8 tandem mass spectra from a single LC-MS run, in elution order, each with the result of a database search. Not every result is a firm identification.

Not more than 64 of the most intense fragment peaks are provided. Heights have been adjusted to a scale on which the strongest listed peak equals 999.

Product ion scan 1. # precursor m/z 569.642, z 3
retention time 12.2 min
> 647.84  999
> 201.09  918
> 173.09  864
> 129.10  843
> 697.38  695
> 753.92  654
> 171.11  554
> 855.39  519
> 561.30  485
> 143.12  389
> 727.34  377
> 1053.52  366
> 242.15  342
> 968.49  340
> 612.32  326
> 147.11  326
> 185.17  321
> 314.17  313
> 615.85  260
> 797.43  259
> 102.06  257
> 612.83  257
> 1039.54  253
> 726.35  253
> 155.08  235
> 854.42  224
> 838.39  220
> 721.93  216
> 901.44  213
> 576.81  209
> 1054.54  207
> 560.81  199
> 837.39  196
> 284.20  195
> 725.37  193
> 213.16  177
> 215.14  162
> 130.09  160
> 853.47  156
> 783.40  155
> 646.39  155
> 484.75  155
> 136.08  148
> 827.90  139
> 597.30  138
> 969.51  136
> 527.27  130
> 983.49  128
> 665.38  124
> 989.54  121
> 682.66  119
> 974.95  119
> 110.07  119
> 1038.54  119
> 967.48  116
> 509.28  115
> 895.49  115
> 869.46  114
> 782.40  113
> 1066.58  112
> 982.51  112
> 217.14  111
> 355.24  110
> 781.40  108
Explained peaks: 147.11: y1 +K; 509.28: y4 +M(+15.99)SK; 1053.52: y9; 527.27: y9^2+; 576.81: y10^2+ +V; 612.32: y11^2+ +A; 647.84: y12^2+ +A; 697.38: y13^2+ +V; 753.92: y14^2+ +L; 201.09: b2 +AE; 314.17: b3 +L; 129.10: y1-H2O; 130.09: y1-NH3; 989.54: y9-CH4SO; 1066.58: b11-NH3; 173.09: a2; 242.15: internal VAA; 284.20: internal LVA; 355.24: internal LVAA; 102.06: imm E
Possible peptides:
* AELVAAVAEKTDM(+15.99)SKK (confident)
Calculated monoisotopic mass: 1705.8920 Da
Explained intensity: 47%
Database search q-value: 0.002

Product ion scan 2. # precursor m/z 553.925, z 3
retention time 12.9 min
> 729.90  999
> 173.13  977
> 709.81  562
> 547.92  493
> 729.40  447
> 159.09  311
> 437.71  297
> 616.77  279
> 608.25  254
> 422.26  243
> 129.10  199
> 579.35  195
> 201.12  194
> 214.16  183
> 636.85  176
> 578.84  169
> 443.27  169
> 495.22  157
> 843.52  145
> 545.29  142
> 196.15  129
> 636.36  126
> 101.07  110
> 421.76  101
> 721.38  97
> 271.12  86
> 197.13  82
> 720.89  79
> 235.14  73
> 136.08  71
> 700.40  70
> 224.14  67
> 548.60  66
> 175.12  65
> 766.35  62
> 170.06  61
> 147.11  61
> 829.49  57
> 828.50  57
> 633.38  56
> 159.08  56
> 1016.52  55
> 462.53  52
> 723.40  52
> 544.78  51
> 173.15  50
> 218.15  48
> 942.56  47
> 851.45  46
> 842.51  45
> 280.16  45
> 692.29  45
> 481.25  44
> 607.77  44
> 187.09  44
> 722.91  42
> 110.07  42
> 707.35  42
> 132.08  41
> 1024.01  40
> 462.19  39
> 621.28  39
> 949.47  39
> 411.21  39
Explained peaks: 175.12: y1 +R; 280.16: y6^2+; 437.71: y9^2+ +GEE; 495.22: y10^2+ +D; 616.77: y12^2+ +QD; 709.81: y13^2+ +W; 766.35: y14^2+ +L; 607.77: y12-H2O^2+; 608.25: y12-NH3^2+; 224.14: b2-H2O; 411.21: b3-NH3; 101.07: a1; 214.16: a2; 547.92: prec-H2O^3+; 159.09: imm W
Possible peptides:
* QLWQDDGEEGGGGRR (confident)
Calculated monoisotopic mass: 1658.7397 Da
Explained intensity: 32%
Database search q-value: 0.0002

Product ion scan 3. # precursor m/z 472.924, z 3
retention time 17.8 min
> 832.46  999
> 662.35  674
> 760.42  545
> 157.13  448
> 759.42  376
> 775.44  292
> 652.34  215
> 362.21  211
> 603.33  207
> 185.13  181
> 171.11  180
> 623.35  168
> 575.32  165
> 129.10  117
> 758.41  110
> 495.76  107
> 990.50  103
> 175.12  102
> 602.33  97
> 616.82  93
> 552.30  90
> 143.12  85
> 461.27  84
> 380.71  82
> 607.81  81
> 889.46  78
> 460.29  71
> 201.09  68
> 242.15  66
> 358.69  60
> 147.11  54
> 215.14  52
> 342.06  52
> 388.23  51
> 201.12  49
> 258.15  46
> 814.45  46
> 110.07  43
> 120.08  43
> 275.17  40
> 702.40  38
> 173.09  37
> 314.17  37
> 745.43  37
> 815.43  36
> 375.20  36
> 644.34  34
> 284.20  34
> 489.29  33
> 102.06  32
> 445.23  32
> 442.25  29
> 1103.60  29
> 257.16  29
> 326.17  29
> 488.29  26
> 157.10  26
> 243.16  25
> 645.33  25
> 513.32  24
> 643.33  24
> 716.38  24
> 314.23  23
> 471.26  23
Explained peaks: 175.12: y1 +R; 460.29: y4 +SVV; 623.35: y5 +Y; 380.71: y6^2+ +H; 889.46: y7 +E; 445.23: y7^2+; 990.50: y8 +T; 495.76: y8^2+; 1103.60: y9 +L; 552.30: y9^2+; 616.82: y10^2+ +E; 652.34: y11^2+ +A; 185.13: b2 +IA; 314.17: b3 +E; 257.16: y2-NH3; 607.81: y10-H2O^2+; 643.33: y11-H2O^2+; 157.13: a2; 102.06: imm E; 110.07: imm H
Possible peptides:
* IAELTEHYSVVR (confident)
Calculated monoisotopic mass: 1415.7409 Da
Explained intensity: 28%
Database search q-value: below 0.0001
Probably co-isolated: ALGVNLAER (2+), giving 242.15: b3; 375.20: y3; 488.29: y4; 602.33: y5; 758.41: y7

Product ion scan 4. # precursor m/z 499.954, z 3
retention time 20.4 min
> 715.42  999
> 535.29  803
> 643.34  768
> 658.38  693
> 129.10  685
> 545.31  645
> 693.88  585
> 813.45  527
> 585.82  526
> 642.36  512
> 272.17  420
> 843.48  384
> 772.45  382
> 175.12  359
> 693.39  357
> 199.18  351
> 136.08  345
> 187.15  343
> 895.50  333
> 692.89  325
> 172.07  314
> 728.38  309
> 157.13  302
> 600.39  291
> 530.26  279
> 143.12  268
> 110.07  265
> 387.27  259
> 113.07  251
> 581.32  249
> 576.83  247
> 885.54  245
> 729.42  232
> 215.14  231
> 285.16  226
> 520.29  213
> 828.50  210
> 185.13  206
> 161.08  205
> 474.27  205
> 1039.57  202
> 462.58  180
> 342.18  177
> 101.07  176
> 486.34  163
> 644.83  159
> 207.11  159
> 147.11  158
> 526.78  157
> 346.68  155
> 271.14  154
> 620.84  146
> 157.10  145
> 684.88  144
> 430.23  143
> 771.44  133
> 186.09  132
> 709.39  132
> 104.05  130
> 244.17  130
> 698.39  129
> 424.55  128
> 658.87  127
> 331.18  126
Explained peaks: 175.12: y1 +R; 772.45: y7; 843.48: y8 +A; 535.29: y10^2+ +PE; 585.82: y11^2+ +T; 642.36: y12^2+ +I; 692.89: y13^2+ +T; 215.14: b2 +LT; 526.78: y10-NH3^2+; 187.15: a2; 693.39: y13^2+ isotope; 693.88: y13^2+ 2nd isotope
Possible peptides:
* LTITPEAAGEIARR (confident)
Calculated monoisotopic mass: 1496.8311 Da
Explained intensity: 26%
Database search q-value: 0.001
Probably co-isolated: GVNALAEAVR (2+), giving 157.10: b2; 271.14: b3; 342.18: b4; 474.27: y4; 545.31: y5

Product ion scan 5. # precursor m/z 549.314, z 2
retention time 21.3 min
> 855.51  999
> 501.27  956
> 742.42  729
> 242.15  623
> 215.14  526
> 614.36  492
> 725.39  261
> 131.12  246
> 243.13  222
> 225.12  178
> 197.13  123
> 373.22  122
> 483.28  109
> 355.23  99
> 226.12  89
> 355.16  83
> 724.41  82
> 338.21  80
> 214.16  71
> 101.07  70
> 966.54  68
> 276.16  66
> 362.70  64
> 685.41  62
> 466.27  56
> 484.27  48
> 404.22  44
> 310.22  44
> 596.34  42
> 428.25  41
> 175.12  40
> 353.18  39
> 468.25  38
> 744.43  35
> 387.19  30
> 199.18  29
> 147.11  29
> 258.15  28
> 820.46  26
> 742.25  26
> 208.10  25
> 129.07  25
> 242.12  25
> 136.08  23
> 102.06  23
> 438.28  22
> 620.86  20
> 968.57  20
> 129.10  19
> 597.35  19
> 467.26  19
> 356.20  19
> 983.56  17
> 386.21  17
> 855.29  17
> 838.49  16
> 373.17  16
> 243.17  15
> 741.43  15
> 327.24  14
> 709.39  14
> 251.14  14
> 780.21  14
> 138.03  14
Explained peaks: 147.11: y1 +K; 276.16: y2 +E; 404.22: y3 +Q; 501.27: y4 +P; 251.14: y4^2+; 614.36: y5 +L; 742.42: y6 +Q; 855.51: y7 +I; 428.25: y7^2+; 968.57: y8 +I; 243.13: b2 +EI; 484.27: b4 +IQ; 597.35: b5 +L; 129.10: y1-H2O; 258.15: y2-H2O; 386.21: y3-H2O; 387.19: y3-NH3; 596.34: y5-H2O; 724.41: y6-H2O; 725.39: y6-NH3; 362.70: y6-H2O^2+; 838.49: y7-NH3; 225.12: b2-H2O; 338.21: b3-H2O; 466.27: b4-H2O; 467.26: b4-NH3; 102.06: a1; 215.14: a2; 214.16: internal IQ-CO; 226.12: internal PQ; 242.15: internal IQ; 355.16: internal PQE; 355.23: internal IIQ; 468.25: internal LPQE; 101.07: imm Q
Possible peptides:
* EIIQLPQEK (confident)
Calculated monoisotopic mass: 1096.6128 Da
Explained intensity: 83%
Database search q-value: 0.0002

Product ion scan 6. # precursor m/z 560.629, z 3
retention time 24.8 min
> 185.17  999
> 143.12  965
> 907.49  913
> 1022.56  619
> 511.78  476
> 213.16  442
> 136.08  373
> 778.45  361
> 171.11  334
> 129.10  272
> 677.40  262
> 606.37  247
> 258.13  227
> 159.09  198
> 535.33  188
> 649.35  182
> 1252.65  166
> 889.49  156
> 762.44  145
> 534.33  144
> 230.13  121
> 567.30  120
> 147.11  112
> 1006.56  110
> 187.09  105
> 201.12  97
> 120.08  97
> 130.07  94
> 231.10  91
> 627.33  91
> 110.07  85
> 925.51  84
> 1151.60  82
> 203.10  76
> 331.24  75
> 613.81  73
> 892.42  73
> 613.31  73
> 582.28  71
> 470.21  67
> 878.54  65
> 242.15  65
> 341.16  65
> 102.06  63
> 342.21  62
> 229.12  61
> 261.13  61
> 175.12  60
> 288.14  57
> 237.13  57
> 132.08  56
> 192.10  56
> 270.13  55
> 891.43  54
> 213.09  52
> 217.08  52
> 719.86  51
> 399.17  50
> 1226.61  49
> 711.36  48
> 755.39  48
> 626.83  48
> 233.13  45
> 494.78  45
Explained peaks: 147.11: y1 +K; 534.33: y5; 649.35: y6 +D; 762.44: y7 +I; 925.51: y8 +Y; 1022.56: y9 +P; 511.78: y9^2+; 1151.60: y10 +E; 1252.65: y11 +T; 626.83: y11^2+; 719.86: y12^2+ +W; 171.11: b2 +GI; 242.15: b3 +A; 129.10: y1-H2O; 907.49: y8-H2O; 567.30: y10-H2O^2+; 143.12: a2; 201.12: internal ID-CO; 203.10: internal TE-CO; 213.09: internal TE-H2O; 217.08: internal DT; 229.12: internal ID; 230.13: internal AW-CO; 231.10: internal TE; 233.13: internal PY-CO; 258.13: internal AW; 261.13: internal PY; 270.13: internal WT-H2O; 288.14: internal WT; 102.06: imm E; 136.08: imm Y; 159.09: imm W
Possible peptides:
* GIAWTEPYIDTGTKK (confident)
Calculated monoisotopic mass: 1678.8566 Da
Explained intensity: 59%
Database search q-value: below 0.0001
Probably co-isolated: LVETAAGFLAK (2+), giving 213.16: b2; 331.24: y3; 342.21: b3; 535.33: y5; 606.37: y6; 677.40: y7; 778.45: y8; 1006.56: y10

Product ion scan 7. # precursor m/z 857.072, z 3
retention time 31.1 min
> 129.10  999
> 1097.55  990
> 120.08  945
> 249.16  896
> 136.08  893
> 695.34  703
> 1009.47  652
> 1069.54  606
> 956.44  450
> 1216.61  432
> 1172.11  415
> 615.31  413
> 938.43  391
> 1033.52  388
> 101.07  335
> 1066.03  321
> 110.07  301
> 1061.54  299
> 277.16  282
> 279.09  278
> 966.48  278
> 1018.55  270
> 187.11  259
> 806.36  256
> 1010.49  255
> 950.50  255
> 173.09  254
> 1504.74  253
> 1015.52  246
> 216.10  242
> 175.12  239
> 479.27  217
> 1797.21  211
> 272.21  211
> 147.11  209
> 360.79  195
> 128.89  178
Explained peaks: 147.11: y1 +K; 695.34: y7; 938.43: y9 +DQ; 1009.47: y10 +A; 187.11: b2 +SV; 1069.54: b10; 1216.61: b11 +F; 129.10: y1-H2O; 216.10: internal SQ; 101.07: imm Q; 110.07: imm H; 120.08: imm F; 136.08: imm Y
Possible peptides:
* SVAFLHADDLFSQEADQGGEAYAK (probable)
Calculated monoisotopic mass: 2568.1769 Da
Explained intensity: 46%
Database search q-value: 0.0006

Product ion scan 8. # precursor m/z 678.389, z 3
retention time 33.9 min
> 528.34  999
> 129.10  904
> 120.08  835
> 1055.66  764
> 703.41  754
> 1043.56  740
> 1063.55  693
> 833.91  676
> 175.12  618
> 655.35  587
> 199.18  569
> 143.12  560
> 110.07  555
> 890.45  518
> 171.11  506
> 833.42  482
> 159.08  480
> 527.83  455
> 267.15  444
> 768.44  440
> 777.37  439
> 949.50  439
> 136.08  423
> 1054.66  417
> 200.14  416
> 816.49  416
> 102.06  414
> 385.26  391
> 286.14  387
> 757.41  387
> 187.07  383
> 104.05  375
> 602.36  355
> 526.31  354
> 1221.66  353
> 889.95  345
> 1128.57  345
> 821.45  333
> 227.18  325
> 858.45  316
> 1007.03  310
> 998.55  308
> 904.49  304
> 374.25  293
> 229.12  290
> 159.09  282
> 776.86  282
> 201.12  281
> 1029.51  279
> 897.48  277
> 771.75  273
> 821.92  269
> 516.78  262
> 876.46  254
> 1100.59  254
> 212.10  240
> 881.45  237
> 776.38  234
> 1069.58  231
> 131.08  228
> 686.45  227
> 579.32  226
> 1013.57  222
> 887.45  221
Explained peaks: 1221.66: y10; 227.18: b2 +IL; 129.10: y1-H2O; 199.18: a2; 102.06: imm E; 136.08: imm Y; 159.09: imm W
Possible peptides:
* ILDQTKLPVESVYLWTK (possible)
Probably co-isolated: SALPNSEILIHQPLIGGHGLSGQATEIEIHTR (5+), giving 159.08: b2; 175.12: y1; 526.31: y4; 655.35: y5; 768.44: y6; 897.48: y7

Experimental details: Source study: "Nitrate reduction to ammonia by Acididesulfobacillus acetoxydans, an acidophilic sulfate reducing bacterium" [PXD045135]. Sample species: Acididesulfobacillus acetoxydans. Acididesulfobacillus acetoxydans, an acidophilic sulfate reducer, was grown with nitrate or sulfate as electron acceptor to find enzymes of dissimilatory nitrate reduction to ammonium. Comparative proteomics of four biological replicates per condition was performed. Experimental condition: strain: DSM 29876; material: cells; medium: anoxic basal medium with glycerol and yeast extract; time: mid-exponential phase; treatment: nitrate as electron acceptor (20 mM nitrate). Protease used: trypsin. Instrument: Orbitrap Exploris 480 (fragmentation by HCD).